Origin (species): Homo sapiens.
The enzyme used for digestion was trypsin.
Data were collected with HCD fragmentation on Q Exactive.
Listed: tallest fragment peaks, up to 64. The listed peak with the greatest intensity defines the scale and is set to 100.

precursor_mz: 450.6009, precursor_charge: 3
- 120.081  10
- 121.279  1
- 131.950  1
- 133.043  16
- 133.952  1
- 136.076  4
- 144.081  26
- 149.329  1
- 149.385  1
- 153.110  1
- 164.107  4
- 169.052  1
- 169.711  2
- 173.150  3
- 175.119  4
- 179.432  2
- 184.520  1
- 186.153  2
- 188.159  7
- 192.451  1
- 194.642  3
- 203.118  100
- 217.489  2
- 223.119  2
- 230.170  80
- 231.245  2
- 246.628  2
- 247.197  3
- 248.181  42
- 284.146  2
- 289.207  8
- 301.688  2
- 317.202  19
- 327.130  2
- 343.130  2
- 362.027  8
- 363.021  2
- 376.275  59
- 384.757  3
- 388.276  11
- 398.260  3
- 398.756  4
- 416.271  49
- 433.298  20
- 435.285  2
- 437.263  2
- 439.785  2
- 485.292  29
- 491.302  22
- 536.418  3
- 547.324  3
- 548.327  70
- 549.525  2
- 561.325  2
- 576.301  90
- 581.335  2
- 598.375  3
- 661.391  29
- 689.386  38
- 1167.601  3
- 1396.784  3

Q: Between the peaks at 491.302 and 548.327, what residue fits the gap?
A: Between the peaks lies a gap of 57.025, matching glycine (G), for which the residue mass is 57.021.

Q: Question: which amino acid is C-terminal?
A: K, lysine.

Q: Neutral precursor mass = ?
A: The expression (m/z − 1.00728) × 3 evaluates to 1348.781 Da.

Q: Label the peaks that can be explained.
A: 376.275: y1 +K[+229.1629], 491.302: y2 +D, 548.327: y3 +G, 317.202: b1 +[+229.1629]-S, 416.271: b2 +V, 576.301: b3 +C[+57.0215], 689.386: b4 +L, 398.260: b2-H2O, 289.207: a1, 388.276: a2, 661.391: a4, 133.043: C(cam) immonium, 230.170: tag ion

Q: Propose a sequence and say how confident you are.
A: [+229.1629]-SVC[+57.0215]LIGDK[+229.1629] (99%)

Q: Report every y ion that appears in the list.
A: y1, y2 and y3.

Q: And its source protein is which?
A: SWI/SNF-related matrix-associated actin-dependent regulator of chromatin subfamily A member 5 (SMARCA5, O60264), residues 257 to 264.

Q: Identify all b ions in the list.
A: b1, b2, b3 and b4.

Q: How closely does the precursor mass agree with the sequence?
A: With a calculated m/z of 450.6003, the error comes to +1.4 ppm.